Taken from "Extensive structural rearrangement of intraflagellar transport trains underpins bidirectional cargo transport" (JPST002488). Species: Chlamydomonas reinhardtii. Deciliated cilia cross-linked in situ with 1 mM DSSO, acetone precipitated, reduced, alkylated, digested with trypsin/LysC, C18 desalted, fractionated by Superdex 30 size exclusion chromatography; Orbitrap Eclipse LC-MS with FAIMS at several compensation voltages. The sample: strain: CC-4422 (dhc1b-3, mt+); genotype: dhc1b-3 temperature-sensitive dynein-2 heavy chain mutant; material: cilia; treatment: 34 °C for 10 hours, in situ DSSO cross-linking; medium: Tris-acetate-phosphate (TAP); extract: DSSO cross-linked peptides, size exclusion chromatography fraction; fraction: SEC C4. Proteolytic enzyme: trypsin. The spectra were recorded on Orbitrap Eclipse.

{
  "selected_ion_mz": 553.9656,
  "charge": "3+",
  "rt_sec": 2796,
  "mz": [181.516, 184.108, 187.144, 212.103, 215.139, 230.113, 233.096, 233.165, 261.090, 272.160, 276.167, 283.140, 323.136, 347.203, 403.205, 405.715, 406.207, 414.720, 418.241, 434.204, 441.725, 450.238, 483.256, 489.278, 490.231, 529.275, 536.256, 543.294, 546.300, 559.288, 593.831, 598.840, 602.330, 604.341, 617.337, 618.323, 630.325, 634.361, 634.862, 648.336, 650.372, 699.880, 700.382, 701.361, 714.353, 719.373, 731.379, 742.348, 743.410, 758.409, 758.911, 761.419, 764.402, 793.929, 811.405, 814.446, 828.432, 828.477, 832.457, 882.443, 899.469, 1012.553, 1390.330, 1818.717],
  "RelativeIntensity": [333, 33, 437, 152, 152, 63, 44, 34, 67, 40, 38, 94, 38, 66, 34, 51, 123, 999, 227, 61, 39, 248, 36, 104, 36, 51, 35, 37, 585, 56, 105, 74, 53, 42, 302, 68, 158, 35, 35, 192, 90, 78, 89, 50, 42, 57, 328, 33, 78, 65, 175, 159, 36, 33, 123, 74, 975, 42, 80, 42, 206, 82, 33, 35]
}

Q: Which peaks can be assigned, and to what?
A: 276.167 is y2 +TR, 347.203 is y3 +A, 418.241 is y4 +A, 489.278 is y5 +A, 546.300 is y6 +G, 617.337 is y7 +A, 731.379 is y8 +N, 828.432 is y9 +P, 414.720 is y9++, 899.469 is y10 +A, 450.238 is y10++, 1012.553 is y11 +I, 215.139 is b2 +TL, 272.160 is b3 +G, 648.336 is b7, 761.419 is b8 +I, 832.457 is b9 +A, 529.275 is y6-NH3, 714.353 is y8-NH3, 811.405 is y9-NH3, 405.715 is y9-H2O++, 406.207 is y9-NH3++, 882.443 is y10-NH3, 441.725 is y10-NH3++, 559.288 is b6-H2O, 630.325 is b7-H2O, 743.410 is b8-H2O, 814.446 is b9-H2O, 187.144 is a2, 184.108 is PN-CO internal, 212.103 is PN internal, 230.113 is SAA internal, 283.140 is APN internal

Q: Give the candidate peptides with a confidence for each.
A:
- TLGFSAAIAPNAGAAATR [very high, 99%]